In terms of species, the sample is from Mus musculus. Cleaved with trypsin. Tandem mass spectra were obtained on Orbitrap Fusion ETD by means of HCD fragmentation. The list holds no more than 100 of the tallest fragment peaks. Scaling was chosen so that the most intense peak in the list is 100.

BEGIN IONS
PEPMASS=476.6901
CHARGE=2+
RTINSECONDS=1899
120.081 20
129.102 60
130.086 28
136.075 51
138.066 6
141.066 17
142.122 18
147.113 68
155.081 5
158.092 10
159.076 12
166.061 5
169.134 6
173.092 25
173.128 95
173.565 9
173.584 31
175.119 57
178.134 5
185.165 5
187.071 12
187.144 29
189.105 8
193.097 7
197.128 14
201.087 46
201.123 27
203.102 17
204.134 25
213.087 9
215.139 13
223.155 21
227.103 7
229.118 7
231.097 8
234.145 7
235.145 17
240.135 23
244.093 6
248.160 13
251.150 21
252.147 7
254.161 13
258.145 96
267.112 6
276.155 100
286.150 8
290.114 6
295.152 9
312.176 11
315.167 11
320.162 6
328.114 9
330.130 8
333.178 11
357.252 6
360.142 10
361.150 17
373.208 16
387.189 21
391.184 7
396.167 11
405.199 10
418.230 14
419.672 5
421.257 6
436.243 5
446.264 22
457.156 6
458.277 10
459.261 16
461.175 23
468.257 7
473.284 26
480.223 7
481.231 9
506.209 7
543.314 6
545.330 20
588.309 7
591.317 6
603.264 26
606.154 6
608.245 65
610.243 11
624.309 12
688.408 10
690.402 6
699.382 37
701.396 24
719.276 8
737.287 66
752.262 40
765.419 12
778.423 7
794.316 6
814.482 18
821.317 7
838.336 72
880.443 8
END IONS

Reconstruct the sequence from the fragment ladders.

The precursor, m/z 476.6901 with charge state 2+, has neutral mass 951.366 Da.

Take water plus a proton (19.018) as the start and read the y series from the C-terminus:
y1 147.113: +128.095 = K
y2 276.155: +129.042 = E
y3 391.184: +115.029 = D
y4 506.209: +115.025 = D
y5 603.264: +97.055 = P
y6 752.262: +148.998 = C(+45.99)
Last y ion to whole peptide (MH+): 200.11 = perhaps L/I + S, or T + V (order unknown)

Putting the steps together: (200.11 Da)C[Methylthio]PDDEK. This is not a full sequence.

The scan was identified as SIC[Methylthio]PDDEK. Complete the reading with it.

SI accounts for the 200.11 gap (calc. 200.116).
Peptide mass: 951.368 Da (calculated).

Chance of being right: 0.99
Marked peaks:
y(2): 276.155
y(2)-H2O: 258.145
a(2): 173.128
y(1): 147.113
y(1)-H2O: 129.102
y(6): 752.262
y(1)-NH3: 130.086
b(2): 201.123
y(5): 603.264
internal IC[Methylthio]P: 360.142
internal PDD: 328.114
y(3): 391.184
y(4): 506.209
internal PDDE: 457.156
Apparently also in the isolation window: ITEFC[Methylthio]HR (2+), giving y(1) 175.119, b(2) 215.139, y(2) 312.176, y(3) 461.175, y(4) 608.245, y(5) 737.287, y(6) 838.336